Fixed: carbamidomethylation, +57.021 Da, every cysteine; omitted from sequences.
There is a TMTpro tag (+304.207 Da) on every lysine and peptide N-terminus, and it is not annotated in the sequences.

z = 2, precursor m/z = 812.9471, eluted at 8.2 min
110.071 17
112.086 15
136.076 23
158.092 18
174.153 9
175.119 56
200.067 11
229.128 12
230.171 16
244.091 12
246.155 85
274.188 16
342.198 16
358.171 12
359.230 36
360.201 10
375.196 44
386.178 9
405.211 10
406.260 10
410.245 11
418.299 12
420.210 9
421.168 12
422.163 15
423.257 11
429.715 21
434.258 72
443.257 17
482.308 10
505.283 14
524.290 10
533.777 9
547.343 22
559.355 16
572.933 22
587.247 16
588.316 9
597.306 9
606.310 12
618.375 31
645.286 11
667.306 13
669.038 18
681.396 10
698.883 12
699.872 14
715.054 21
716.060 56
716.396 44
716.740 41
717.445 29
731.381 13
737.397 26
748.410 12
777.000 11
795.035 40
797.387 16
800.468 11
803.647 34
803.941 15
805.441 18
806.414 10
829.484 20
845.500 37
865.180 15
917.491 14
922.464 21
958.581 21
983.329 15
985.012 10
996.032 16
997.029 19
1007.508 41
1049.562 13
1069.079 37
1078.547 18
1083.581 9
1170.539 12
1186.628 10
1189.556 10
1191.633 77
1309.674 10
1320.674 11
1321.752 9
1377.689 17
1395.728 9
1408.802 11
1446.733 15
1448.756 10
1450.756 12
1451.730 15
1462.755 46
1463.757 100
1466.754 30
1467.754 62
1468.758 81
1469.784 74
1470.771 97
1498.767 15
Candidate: ELAVQIYEEAR (prob. 0.99)
Chemical formula: C66[13C]7H118N16[15N]2O23
Monoisotopic mass: 1623.8793 Da
Mass error: +0.2 ppm
Bond coverage: 9 of 10
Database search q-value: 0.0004
Measured neutral mass: 1623.880 Da
Fragment annotation:
  112.086 imm(R-NH3)
  136.076 imm(Y)
  158.092 y1-NH3
  175.119 y1
  229.128 y2-NH3
  246.155 y2
  358.171 y3-NH3
  375.196 y3
  405.211 internal-QIY
  406.260 a1
  434.258 b1
  547.343 b2
  618.375 b3
  667.306 y5
  717.445 b4
  803.941 parent-H2O^2+
  845.500 b5
  958.581 b6
  1007.508 y8
  1078.547 y9
  1191.633 y10
  1450.756 b10

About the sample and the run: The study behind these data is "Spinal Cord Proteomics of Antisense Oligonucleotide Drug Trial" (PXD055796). Species of origin: Homo sapiens. Experimental condition: run type: fraction series; material: spinal cord tissue; extract: high-pH reversed-phase peptide fraction; fraction: 58. Digested with trypsin. The instrument was Orbitrap Astral, and the fragmentation method was HCD.